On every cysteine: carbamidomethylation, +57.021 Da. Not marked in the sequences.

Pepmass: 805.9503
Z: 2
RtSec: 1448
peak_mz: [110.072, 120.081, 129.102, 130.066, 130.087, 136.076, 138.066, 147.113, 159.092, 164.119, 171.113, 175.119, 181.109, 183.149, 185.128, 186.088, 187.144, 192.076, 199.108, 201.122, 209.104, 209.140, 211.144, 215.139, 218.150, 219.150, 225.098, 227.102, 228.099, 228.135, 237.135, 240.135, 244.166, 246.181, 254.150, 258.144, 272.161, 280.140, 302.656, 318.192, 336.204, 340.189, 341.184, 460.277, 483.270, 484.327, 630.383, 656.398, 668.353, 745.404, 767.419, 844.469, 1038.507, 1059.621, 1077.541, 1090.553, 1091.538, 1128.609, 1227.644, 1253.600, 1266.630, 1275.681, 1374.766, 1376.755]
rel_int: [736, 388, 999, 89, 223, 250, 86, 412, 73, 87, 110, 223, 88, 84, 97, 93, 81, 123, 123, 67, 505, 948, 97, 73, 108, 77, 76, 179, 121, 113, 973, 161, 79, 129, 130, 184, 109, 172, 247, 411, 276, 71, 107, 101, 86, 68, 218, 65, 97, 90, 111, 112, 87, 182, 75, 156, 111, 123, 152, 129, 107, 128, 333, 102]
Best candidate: HVVFGQVVDGLDVVK [99%]
PTMs: none
Calculated mass: 1609.8828 Da
Backbone bonds with an ion: 11 of 14
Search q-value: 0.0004
Protein match: Peptidyl-prolyl cis-trans isomerase (LOC100844579, I1HWJ6)
Location: 133-147
Taxon: Brachypodium distachyon
Residues the ladder does not order: H1-V2, G5-Q6, G10-L11
Ion assignments:
y1+ +K 147.11
y2+ +V 246.18
y4+ +DV 460.28
y6+ +GL 630.38
y7+ +D 745.40
y8+ +V 844.47
y11+ +GQV 1128.61
y12+ +F 1275.68
y13+ +V 1374.77
b2+ +HV 237.14
b3+ +V 336.20
b4+ +F 483.27
b6+ +GQ 668.35
b7+ +V 767.42
b12+ 1266.63
y1-H2O+ 129.10
y1-NH3+ 130.09
b3-H2O+ 318.19
a2+ 209.14
int. GL 171.11
int. GQ 186.09
int. QV 228.14
immonium H 110.07
immonium F 120.08

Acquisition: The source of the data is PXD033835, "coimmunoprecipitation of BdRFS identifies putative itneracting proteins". The sample was taken from Brachypodium distachyon. The sample: material: leaf; health: healthy; extract: co-immunoprecipitation eluate, in-gel trypsin digest. Digestion of the proteins employed trypsin. The instrument was Q Exactive HF, and the fragmentation method was HCD.